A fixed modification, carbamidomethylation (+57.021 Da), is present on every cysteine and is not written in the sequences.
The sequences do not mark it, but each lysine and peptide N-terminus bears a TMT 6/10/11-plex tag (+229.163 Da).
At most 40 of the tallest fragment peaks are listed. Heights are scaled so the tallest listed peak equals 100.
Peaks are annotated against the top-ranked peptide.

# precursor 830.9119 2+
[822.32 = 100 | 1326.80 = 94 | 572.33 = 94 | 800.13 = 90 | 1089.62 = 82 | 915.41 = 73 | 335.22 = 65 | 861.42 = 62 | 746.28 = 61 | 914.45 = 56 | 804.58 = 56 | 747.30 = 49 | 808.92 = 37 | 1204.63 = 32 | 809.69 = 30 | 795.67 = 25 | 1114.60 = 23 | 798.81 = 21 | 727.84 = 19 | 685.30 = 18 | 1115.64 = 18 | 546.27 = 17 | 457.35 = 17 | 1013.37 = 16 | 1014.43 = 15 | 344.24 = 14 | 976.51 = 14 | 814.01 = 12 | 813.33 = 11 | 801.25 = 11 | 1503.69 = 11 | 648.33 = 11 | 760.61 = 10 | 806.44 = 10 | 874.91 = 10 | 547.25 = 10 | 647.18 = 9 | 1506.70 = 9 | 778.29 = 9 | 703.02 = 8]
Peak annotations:
y2+: 335.22
y4+: 546.27
y5+: 647.18
y6+: 746.28
y7+: 861.42
y8+: 976.51
y9+: 1089.62
y10+: 1204.63
b1+: 344.24
b2+: 457.35
b3+: 572.33
b4+: 685.30
b6+: 915.41
b10+: 1326.80
precursor-H2O++: 822.32
Plausible peptides:
1. NIDIN[Deamidated]DVTPNCR, 75%
2. NIDINDVTPN[Deamidated]CR, 25%
Same sequence; the site is what is uncertain.
Neutral mass: 1659.809 Da

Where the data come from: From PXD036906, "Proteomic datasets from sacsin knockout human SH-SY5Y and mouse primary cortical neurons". Sample from Mus musculus. Cleaved with trypsin. Fragment ions were generated by CID. Fragment m/z values are accurate only to about 0.5.